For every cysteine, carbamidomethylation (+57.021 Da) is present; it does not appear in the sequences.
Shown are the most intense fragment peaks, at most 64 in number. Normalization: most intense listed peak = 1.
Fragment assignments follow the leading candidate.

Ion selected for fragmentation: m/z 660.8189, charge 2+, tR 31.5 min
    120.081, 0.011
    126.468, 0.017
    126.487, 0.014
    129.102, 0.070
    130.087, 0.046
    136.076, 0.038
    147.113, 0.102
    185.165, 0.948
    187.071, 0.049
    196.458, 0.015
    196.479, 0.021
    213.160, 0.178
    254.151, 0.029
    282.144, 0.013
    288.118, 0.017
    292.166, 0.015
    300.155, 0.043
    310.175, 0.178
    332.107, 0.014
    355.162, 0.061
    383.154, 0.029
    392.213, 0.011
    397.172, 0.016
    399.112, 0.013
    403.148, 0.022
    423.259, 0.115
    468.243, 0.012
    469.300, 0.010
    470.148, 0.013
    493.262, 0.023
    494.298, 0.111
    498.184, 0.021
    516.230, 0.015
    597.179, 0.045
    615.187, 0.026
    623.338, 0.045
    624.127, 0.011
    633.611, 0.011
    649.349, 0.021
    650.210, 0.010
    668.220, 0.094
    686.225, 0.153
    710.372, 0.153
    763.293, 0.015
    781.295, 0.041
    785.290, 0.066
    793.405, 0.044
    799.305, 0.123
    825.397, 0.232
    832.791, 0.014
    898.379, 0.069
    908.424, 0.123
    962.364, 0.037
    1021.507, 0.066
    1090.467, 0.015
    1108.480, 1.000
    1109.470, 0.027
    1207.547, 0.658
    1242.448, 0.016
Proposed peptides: not identified
Several fragments fit a peptide of similar m/z: EGIIDGSGVTSTGK [z=2] - 147.113 y_1, 187.071 b_2, 300.155 b_3, 392.213 y_4, 493.262 y_5, 649.349 y_7, 793.405 y_9

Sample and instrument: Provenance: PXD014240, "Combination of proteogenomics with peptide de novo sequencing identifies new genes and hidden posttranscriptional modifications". The origin of the sample is Sordaria macrospora. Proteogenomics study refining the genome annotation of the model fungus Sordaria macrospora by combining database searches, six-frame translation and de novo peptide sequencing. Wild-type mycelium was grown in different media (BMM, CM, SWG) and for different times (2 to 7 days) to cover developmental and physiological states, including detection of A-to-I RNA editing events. Sample details: strain: R19027 (wild type); genotype: wild type; genome: PRJNA391581; material: mycelium; time: 7 days; medium: BMM liquid medium; method: trypsin digestion, pH 8. Proteins were digested with trypsin.